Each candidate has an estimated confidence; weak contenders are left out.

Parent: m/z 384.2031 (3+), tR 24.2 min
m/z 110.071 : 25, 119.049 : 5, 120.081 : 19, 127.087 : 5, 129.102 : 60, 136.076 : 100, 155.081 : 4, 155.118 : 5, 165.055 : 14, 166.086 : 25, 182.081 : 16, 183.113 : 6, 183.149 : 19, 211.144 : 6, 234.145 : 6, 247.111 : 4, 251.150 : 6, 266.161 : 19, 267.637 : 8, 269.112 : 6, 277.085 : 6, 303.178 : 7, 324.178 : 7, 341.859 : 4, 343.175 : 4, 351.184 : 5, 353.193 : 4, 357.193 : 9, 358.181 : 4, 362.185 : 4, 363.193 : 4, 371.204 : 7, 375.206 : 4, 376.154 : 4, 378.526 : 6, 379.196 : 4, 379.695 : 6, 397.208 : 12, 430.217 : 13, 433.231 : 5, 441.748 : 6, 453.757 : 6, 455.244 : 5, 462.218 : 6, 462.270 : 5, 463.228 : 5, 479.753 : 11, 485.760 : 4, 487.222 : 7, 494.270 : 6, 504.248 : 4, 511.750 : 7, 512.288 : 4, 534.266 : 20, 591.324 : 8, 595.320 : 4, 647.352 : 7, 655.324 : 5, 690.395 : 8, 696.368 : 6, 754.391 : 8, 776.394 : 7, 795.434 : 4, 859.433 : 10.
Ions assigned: {"182.08": "y1 +Y", "269.11": "y2 +S", "397.21": "y3 +K", "534.27": "y4 +H", "267.64": "y4²⁺", "647.35": "y5 +L", "324.18": "y5²⁺", "776.39": "y6 +E", "462.22": "y7²⁺ +M[+15.9949]", "511.75": "y8²⁺ +V", "375.21": "b3 +KVM[+15.9949]", "504.25": "b4 +E", "754.39": "b6 +LH", "441.75": "b7²⁺ +K", "379.20": "y3-H2O", "379.70": "y6-H2O²⁺", "859.43": "y7-CH4SO", "430.22": "y7-CH4SO²⁺", "479.75": "y8-CH4SO²⁺", "211.14": "b2-NH3", "357.19": "b3-H2O", "358.18": "b3-NH3", "487.22": "b4-NH3", "690.40": "b6-CH4SO", "433.23": "b7-NH3²⁺", "378.53": "precursor-NH3³⁺", "247.11": "int(VM[+15.9949])", "251.15": "int(LH)", "266.16": "int(HK)", "277.09": "int(M[+15.9949]E)", "353.19": "int(HKS)", "376.15": "int(VM[+15.9949]E)", "110.07": "imm H", "136.08": "imm Y"}
Rank 1: KVM[+15.9949]ELHKSY, probability 0.90; alternatively KVM[+15.9949]EIHSKY, probability 0.10
Modified residues: oxidation on M3 | Theoretical neutral mass: 1149.5852 Da | Intensity explained: 59% | Cleavages seen: 8 of 8 | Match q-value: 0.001 | Taxon: Homo sapiens | Neutral mass: 1149.587 Da

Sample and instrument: Sample origin: Homo sapiens. Conditions of this sample: extract: HLA-I bound peptides (immunoprecipitation). Sample preparation did not include digestion with a protease. Instrument = Orbitrap Fusion Lumos; fragmentation = HCD.